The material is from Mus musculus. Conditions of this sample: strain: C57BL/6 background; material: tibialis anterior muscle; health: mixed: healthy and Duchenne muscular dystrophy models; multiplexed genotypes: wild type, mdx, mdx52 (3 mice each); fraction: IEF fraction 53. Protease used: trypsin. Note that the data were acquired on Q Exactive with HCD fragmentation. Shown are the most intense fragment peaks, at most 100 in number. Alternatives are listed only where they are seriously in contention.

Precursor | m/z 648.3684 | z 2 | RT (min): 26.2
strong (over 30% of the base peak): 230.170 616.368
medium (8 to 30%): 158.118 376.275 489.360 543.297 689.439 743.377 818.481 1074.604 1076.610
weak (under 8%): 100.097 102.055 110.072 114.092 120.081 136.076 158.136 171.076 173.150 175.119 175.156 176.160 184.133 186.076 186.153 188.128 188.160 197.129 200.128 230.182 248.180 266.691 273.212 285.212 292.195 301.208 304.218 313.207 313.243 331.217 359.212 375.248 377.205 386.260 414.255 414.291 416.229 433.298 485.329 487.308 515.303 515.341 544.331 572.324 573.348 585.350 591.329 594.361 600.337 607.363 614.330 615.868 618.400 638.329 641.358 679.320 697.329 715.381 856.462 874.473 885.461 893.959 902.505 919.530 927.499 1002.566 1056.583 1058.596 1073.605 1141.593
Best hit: (tmt)-M(ox)TEAELK(tmt)
ID confidence: fairly high
Formula: C50[13C]8H100N10[15N]2O18S
Monoisotopic mass: 1294.7208 Da
Matched intensity: 55%
Cleavages seen: 6 of 6
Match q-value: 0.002
Protein: D-aspartate oxidase (Ddo, Q922Z0)
Protein positions: 119-125
Fragment assignments:
376.275  y1
489.360  y2
618.400  y3
689.439  y4
818.481  y5
919.530  y6
377.205  b1
902.505  y6-NH3
414.255  b2-CH4SO
543.297  b3-CH4SO
614.330  b4-CH4SO
743.377  b5-CH4SO
856.462  b6-CH4SO
616.368  p-CH4SO^2+
102.055  imm. E
230.170  cleaved tag